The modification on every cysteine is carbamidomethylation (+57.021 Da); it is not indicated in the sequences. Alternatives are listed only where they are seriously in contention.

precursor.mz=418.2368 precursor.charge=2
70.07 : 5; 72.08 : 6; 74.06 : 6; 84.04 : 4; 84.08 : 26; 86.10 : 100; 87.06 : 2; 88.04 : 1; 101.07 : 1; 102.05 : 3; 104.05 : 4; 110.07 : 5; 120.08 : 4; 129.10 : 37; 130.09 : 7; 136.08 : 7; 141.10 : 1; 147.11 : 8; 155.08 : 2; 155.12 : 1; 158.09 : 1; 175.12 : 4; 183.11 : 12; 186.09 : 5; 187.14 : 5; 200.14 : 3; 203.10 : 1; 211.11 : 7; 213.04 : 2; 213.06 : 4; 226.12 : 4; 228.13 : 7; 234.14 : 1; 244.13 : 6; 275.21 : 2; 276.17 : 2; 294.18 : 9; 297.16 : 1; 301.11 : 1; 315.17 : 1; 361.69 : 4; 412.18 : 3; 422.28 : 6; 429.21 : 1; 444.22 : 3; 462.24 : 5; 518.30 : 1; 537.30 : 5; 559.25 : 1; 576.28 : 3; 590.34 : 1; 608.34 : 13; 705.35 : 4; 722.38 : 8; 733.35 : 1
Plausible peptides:
  LNADKFK, secure
PTMs: none
Theoretical neutral mass: 834.4600 Da
Precursor mass error: -1.1 ppm
Intensity explained: 74%
Protein match: Tumor suppressor candidate 3 (DPMN_116978, A0A9D4KPN3)
Position in protein: 51-57
Measured neutral mass: 834.459 Da
Order not fixed by the main ion series: none
Peaks accounted for:
imm. K-NH3	84.08
imm. L/I	86.10
imm. N	87.06
imm. D	88.04
imm. F	120.08
y1-H2O	129.10
y1-NH3	130.09
y1	147.11
int NA-CO	158.09
int NA	186.09
a2	200.14
b2-NH3	211.11
b2	228.13
int DK	244.13
y2-H2O	276.17
y2	294.18
int NAD	301.11
int ADK	315.17
y6^2	361.69
y3	422.28
int NADK	429.21
int ADKF	462.24
y4	537.30
y5	608.34
y6-NH3	705.35
y6	722.38

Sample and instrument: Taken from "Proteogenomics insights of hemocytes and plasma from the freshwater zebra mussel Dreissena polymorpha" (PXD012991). This one is from Dreissena polymorpha. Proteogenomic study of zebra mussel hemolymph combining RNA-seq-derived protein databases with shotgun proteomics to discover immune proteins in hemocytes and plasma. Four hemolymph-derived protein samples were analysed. The digest was prepared with trypsin. MS instrument: Q Exactive.